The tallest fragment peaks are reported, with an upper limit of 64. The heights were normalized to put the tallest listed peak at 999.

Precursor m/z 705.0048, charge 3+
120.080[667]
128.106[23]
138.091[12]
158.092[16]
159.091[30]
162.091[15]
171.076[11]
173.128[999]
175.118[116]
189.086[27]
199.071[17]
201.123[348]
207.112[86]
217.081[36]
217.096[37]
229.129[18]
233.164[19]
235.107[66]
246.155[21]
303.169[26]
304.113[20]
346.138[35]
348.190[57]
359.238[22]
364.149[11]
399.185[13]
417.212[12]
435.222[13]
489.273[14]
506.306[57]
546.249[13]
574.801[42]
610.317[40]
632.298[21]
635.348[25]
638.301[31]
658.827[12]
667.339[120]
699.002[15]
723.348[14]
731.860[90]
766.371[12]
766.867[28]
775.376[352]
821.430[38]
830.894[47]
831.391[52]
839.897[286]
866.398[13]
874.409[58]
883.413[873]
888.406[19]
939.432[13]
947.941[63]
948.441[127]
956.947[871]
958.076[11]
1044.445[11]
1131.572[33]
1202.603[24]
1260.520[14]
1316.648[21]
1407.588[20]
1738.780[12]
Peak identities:
mz,ion
120.08,Imm-F
158.09,y1-NH3
159.09,Imm-W
173.13,a2
175.12,y1
189.09,internal SE-CO
199.07,internal SE-H2O
201.12,b2
207.11,internal FS-CO
217.08,internal SE
217.10,internal FS-H2O
229.13,y2-NH3
235.11,internal FS
246.16,y2
304.11,internal SES
346.14,internal FSE-H2O
348.19,b3
359.24,y3
364.15,internal FSE
417.21,b4-H2O
435.22,b4
489.27,y7^2+
506.31,y4
546.25,b5-H2O
574.80,y9^2+
610.32,y10^2+
635.35,y5
638.30,y16^3+
658.83,y11-NH3^2+
667.34,y11^2+
699.00,parent-H2O^3+
723.35,y12-NH3^2+
731.86,y12^2+
766.37,y13-H2O^2+
766.87,y13-NH3^2+
775.38,y13^2+
821.43,y6
830.89,y14-H2O^2+
831.39,y14-NH3^2+
839.90,y14^2+
874.41,y15-H2O^2+
883.41,y15^2+
947.94,y16-H2O^2+
948.44,y16-NH3^2+
956.95,y16^2+
1131.57,y9-NH3
1202.60,y10-NH3
1316.65,y11-NH3
Putative peptide: SLFSESENAGNRWEFLAR [0.99]
Precursor mass error: -4.7 ppm; Share of listed intensity explained: 96%; Bonds covered: 15 of 17; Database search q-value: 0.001; Observed mass: 2111.993 Da; Cleavage: one end was not made by the enzyme; Order taken from the database: S1-L2, G10-N11

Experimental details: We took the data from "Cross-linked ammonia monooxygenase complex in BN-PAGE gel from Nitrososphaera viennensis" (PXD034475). This sample is of Nitrososphaera viennensis EN76 origin. Conditions of this sample: strain: EN76; material: membrane protein complex (ammonia monooxygenase band); treatment: DSSO cross-linking; medium: freshwater medium with ammonium chloride and pyruvate, continuous culture; extract: DDM membrane extract, BN-PAGE band 7. Cleaved with trypsin. The measurements used Q Exactive HF as the mass spectrometer and HCD for fragmentation.